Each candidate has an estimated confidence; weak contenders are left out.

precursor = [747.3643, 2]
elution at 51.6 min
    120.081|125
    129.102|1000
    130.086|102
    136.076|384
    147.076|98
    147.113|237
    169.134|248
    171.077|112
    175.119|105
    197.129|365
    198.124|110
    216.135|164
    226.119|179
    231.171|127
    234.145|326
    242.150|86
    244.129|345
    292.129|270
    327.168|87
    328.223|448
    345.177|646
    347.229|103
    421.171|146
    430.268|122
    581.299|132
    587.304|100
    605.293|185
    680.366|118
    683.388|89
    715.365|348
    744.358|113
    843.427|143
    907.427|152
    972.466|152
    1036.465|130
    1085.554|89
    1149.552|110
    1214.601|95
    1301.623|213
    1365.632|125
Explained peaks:
y1 147.113
y2 234.145
y3 347.229
y5 581.299
y6 744.358
y7 907.427
y8 1036.465
y9 1149.552
y11 1365.632
b2 216.135
b3 345.177
b5 587.304
y1-H2O 129.102
y1-NH3 130.086
y4-CH4SO 430.268
y6-CH4SO 680.366
y7-CH4SO 843.427
y8-CH4SO 972.466
y9-CH4SO 1085.554
y10-CH4SO 1214.601
y11-CH4SO 1301.623
b2-H2O 198.124
b3-H2O 327.168
prec-CH4SO^2 715.365
Imm-Y 136.076
Best candidate: KSELEYYSM[+15.9949]LSK
Probability correct: 0.99
Elemental formula: C66H104N14O23S
Theoretical neutral mass: 1492.7119 Da
Precursor mass error: +1.4 ppm
Precursor neutral mass: 1492.714 Da

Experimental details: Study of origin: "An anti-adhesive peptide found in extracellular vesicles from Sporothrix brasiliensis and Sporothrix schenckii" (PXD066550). Taxonomy: Sporothrix sp. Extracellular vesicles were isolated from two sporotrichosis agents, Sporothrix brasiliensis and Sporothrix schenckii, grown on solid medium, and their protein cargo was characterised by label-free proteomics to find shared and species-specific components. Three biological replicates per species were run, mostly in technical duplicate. Cleavage enzyme: trypsin. Measured on Orbitrap Exploris 480 (HCD).